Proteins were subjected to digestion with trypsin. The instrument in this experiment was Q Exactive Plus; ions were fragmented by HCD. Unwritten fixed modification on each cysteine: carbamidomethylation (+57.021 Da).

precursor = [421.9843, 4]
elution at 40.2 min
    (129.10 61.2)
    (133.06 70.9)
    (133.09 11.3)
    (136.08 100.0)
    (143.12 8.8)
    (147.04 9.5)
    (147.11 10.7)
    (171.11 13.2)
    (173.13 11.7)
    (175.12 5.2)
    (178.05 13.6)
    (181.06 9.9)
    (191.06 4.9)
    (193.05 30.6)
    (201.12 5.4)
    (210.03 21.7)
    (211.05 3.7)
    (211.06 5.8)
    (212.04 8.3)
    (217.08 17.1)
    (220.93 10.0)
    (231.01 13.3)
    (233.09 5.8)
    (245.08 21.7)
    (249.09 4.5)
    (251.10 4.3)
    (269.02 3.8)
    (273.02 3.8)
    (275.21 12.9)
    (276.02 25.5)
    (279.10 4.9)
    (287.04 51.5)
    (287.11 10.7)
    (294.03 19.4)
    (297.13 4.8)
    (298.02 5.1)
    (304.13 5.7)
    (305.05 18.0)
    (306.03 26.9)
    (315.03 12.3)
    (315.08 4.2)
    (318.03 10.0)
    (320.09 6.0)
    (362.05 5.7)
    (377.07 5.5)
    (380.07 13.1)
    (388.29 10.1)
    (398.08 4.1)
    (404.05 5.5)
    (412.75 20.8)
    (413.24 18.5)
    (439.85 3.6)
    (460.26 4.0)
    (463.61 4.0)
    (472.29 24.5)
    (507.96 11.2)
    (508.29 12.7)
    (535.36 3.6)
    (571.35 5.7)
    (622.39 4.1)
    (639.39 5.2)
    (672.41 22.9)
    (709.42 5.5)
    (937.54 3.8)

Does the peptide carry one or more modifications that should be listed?
Modifications to report: none.

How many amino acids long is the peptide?
14 amino acid residues.

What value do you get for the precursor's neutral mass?
Using (m/z − 1.00728) × 4, the mass is 1683.908 Da.

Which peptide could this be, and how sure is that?
  YDEIVKEVSSFIKK - confident, 99%

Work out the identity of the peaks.
129.10: y1-H2O | 136.08: Y immonium | 147.11: y1 | 251.10: a2 | 275.21: y2 | 279.10: b2 | 388.29: y3 | 460.26: y8-H2O²⁺ | 507.96: y13³⁺ | 508.29: y13³⁺ iso1 | 535.36: y4 | 622.39: y5 | 639.39: y11²⁺ | 709.42: y6 | 937.54: y8

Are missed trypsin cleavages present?
2, located after K6 and K13.

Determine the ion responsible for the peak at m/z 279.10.
m/z 279.10 is labelled b2, which refers to the first 2 residues (YD), charge 1+.

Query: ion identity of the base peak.
The ion observed at m/z 136.08 is Y immonium. It represents the immonium ion of tyrosine.

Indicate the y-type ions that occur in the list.
y1, y2, y3, y4, y5, y6, y8, y11 and y13.